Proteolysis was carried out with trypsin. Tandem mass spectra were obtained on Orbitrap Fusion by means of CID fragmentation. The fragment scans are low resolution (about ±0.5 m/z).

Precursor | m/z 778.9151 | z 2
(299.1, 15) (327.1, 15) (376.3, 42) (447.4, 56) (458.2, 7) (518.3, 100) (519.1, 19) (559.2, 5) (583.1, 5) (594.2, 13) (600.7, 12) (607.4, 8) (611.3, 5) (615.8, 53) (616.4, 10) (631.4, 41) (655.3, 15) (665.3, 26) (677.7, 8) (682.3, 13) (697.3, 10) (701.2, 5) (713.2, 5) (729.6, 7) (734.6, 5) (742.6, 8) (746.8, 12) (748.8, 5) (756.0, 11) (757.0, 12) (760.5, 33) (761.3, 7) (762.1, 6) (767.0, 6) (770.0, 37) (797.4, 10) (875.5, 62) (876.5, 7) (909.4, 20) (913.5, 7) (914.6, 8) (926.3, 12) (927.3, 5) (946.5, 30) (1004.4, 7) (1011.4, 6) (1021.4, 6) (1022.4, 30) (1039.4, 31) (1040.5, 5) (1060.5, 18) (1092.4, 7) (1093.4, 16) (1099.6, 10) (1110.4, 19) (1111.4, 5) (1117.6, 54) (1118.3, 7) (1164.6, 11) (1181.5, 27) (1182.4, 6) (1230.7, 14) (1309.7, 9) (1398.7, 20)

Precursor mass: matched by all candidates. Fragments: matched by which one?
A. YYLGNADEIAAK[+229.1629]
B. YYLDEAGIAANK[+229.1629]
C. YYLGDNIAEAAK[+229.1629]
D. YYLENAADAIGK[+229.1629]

A, i.e. YYLGNADEIAAK[+229.1629].

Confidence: firm
Assignments:
m/z 299.1: a2
m/z 327.1: b2
m/z 376.3: y1
m/z 447.4: y2
m/z 518.3: y3
m/z 519.1: y3 isotope
m/z 559.2: y9^2+
m/z 583.1: a5
m/z 594.2: b5-NH3
m/z 611.3: b5
m/z 615.8: y10^2+
m/z 631.4: y4
m/z 665.3: b6-NH3
m/z 682.3: b6
m/z 697.3: y11^2+
m/z 760.5: y5
m/z 761.3: y5 isotope
m/z 770.0: parent-H2O^2+
m/z 797.4: b7
m/z 875.5: y6
m/z 876.5: y6 isotope
m/z 909.4: b8-NH3
m/z 926.3: b8
m/z 927.3: b8 isotope
m/z 946.5: y7
m/z 1011.4: a9
m/z 1021.4: b9-H2O
m/z 1022.4: b9-NH3
m/z 1039.4: b9
m/z 1040.5: b9 isotope
m/z 1060.5: y8
m/z 1092.4: b10-H2O
m/z 1093.4: b10-NH3
m/z 1099.6: y9-H2O
m/z 1110.4: b10
m/z 1111.4: b10 isotope
m/z 1117.6: y9
m/z 1181.5: b11
m/z 1182.4: b11 isotope
m/z 1230.7: y10